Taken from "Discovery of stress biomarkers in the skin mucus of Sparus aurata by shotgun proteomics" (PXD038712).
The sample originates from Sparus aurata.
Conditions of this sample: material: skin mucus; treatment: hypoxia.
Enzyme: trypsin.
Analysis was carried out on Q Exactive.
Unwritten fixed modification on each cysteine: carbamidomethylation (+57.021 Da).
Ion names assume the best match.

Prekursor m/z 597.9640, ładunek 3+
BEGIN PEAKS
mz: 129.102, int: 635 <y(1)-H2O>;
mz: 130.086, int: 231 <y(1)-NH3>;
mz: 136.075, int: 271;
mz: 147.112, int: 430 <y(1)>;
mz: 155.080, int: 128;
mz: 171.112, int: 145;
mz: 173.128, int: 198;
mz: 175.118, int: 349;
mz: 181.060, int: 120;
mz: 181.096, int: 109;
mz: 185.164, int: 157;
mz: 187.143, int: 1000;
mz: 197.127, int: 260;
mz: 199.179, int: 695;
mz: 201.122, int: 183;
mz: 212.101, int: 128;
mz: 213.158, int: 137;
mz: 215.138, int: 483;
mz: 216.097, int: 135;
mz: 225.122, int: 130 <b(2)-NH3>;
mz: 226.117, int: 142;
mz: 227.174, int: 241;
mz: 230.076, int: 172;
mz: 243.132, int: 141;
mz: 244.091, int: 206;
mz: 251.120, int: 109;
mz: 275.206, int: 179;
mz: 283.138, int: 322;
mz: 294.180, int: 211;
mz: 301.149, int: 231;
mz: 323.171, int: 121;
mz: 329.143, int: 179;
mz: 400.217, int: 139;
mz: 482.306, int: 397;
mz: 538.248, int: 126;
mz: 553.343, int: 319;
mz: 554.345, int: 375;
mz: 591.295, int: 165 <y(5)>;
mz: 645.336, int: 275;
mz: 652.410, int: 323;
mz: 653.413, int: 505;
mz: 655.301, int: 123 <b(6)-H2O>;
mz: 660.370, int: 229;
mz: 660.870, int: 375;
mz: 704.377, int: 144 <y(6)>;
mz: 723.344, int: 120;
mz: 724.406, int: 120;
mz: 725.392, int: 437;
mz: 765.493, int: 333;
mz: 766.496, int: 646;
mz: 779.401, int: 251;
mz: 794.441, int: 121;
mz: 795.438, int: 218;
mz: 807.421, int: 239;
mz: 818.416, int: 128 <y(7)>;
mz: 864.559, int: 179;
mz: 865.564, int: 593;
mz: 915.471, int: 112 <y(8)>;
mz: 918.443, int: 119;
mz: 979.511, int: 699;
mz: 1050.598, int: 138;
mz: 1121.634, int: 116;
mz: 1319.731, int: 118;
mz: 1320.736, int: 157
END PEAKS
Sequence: QLNSETFGPNLTDVEK
P(correct): 90%
Modifications: none
Molecular formula: C77H122N20O29
Calculated mass: 1790.8687 Da
Bonds covered: 5 of 15
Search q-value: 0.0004
From protein: Envoplakin-like (LOC115575925, A0A671U1Y1)
Species: Sparus aurata
Observed mass: 1790.870 Da
Stretches of unproven order: Q1-G8, T12-E15